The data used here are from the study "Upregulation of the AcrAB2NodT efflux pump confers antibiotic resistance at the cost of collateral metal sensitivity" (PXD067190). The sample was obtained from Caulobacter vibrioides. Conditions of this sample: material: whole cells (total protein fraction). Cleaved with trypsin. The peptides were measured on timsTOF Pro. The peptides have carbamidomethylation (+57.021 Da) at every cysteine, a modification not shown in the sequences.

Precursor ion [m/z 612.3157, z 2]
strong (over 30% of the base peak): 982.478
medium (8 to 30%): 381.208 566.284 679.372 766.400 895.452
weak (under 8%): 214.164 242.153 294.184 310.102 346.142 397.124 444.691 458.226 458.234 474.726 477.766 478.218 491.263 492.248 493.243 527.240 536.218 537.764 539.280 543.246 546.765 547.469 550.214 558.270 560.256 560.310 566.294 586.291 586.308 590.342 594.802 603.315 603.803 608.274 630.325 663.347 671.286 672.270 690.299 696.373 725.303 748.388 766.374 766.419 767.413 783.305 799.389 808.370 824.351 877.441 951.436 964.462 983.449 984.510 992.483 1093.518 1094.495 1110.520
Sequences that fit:
  LQSESLGQSFK, very strong, 99%
PTMs: none
Chemical formula: C53H86N14O19
Calculated mass: 1222.6194 Da
Explained intensity: 61%
Bonds covered: 7 of 10
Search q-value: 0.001
Species: Caulobacter vibrioides
Order not fixed by the main ion series: L1-Q2, G7-Q8, F10-K11
Annotated peaks:
| m/z | ion |
|---|---|
| 982.478 | y9 |
| 895.452 | y8 |
| 766.400 | y7 |
| 679.372 | y6 |
| 381.208 | y3 |
| 566.294 | y5 |
| 546.765 | y10-H2O^2+ |
| 242.153 | b2 |
| 603.315 | prec-H2O^2+ |
| 877.441 | y8-H2O |
| 294.184 | y2 |
| 603.803 | prec-NH3^2+ |
| 492.248 | y4-NH3 |
| 964.462 | y9-H2O |
| 458.226 | b4 |
| 491.263 | y4-H2O |
| 527.240 | b5-H2O |
| 1093.518 | y10-NH3 |
| 748.388 | y7-H2O |